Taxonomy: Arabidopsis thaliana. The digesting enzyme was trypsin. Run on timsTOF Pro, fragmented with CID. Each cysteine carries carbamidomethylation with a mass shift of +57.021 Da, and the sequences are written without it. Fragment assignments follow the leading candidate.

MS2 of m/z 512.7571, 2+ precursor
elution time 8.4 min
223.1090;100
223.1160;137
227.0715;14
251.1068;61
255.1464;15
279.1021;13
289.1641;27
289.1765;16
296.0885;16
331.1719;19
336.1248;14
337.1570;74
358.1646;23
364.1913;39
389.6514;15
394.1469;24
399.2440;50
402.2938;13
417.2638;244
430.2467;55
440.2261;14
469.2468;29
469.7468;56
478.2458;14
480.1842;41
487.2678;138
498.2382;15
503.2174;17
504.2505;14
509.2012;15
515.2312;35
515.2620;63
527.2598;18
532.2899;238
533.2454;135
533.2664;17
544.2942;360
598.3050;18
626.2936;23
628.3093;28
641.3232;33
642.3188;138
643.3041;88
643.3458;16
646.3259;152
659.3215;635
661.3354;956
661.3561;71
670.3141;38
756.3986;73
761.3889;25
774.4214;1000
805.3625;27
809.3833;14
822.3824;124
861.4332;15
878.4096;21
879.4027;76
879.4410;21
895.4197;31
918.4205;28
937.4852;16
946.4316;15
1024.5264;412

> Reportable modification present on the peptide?
No modification to report.

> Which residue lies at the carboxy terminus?
Lysine, i.e. K.

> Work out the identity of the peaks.
223.1090 (a2), 251.1068 (b2), 331.1719 (y5++), 358.1646 (IED internal), 364.1913 (b3), 417.2638 (y3), 469.2468 (y7++), 504.2505 (precursor-NH3++), 515.2312 (EDNR internal), 515.2620 (y4-NH3), 532.2899 (y4), 661.3354 (y5), 774.4214 (y6), 878.4096 (b7), 937.4852 (y7), 1024.5264 (precursor)

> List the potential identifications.
1. SYIEDNRK | 99%

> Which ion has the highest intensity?
The ion y6 gives the peak at m/z 774.4214; it corresponds to the last 6 residues (IEDNRK), charge 1+.